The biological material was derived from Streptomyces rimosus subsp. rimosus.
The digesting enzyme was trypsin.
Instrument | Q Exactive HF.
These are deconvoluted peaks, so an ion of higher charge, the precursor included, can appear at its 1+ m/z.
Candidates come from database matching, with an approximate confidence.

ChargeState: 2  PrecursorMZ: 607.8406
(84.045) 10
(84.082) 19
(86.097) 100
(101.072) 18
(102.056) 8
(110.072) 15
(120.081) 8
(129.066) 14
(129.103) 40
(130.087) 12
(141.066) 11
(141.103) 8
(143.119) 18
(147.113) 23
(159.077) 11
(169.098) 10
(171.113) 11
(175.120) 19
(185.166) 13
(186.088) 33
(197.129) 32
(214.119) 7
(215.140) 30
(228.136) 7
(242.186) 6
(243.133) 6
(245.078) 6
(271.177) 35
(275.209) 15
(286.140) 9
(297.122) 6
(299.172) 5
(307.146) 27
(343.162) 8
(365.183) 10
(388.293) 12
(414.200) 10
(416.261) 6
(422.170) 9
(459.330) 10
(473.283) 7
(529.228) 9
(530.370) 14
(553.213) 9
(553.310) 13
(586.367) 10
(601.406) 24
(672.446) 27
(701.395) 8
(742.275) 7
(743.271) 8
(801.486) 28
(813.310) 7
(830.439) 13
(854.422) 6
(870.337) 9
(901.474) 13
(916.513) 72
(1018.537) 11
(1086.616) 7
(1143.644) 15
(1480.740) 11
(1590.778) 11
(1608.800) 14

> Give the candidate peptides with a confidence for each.
#1 AGGLDEAAAALKK [high, 99%]

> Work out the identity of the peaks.
- 84.045: immonium E-H2O
- 84.082: immonium K-NH3
- 86.097: immonium L/I
- 101.072: a2
- 102.056: immonium E
- 129.066: b2
- 129.103: y1-H2O
- 130.087: y1-NH3
- 143.119: internal-GL-CO
- 147.113: y1
- 171.113: internal-GL
- 186.088: b3
- 214.119: internal-AAA
- 228.136: internal-GGL
- 242.186: internal-LK
- 245.078: internal-DE
- 271.177: a4
- 275.209: y2
- 286.140: internal-GLD
- 299.172: b4
- 343.162: internal-GGLD
- 388.293: y3
- 414.200: b5
- 459.330: y4
- 530.370: y5
- 601.406: y6
- 672.446: y7
- 801.486: y8
- 916.513: y9
- 1086.616: y11
- 1143.644: y12

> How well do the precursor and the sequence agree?
Theoretical m/z 607.8406; mass error 0.0 ppm.

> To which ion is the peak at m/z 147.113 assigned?
For m/z 147.113, the assignment is y1: the last residue (K), charge 1+.